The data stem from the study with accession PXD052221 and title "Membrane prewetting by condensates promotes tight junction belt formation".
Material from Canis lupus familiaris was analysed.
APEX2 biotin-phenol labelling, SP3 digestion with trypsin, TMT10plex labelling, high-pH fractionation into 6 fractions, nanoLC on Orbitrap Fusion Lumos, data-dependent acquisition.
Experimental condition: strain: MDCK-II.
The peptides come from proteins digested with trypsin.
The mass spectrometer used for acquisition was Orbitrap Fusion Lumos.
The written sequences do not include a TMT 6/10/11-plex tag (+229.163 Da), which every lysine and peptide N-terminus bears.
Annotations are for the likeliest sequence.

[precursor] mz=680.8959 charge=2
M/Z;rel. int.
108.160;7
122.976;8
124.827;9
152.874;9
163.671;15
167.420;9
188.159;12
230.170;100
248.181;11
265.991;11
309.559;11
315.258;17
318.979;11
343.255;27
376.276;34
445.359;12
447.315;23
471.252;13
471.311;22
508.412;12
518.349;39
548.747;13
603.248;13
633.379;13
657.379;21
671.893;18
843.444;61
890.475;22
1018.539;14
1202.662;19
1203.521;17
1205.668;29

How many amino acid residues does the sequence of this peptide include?
9 residues in total.

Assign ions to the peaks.
| m/z | ion |
|---|---|
| 376.276 | y1 |
| 447.315 | y2 |
| 518.349 | y3 |
| 633.379 | y4 |
| 890.475 | y7 |
| 1018.539 | y8 |
| 343.255 | b1 |
| 471.311 | b2 |
| 657.379 | b4 |
| 843.444 | b6 |
| 315.258 | a1 |
| 671.893 | precursor-H2O²⁺ |
| 230.170 | intact tag |

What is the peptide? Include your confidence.
LQGEADAAK
Reliability: 0.99
Other possibilities: none in contention

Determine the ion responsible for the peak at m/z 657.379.
m/z 657.379 is due to b4, that is, the first 4 residues (LQGE), charge 1+.

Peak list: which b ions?
b1, b2, b4 and b6.

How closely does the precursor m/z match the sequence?
The mass error is +0.6 ppm, as the calculated m/z is 680.8955.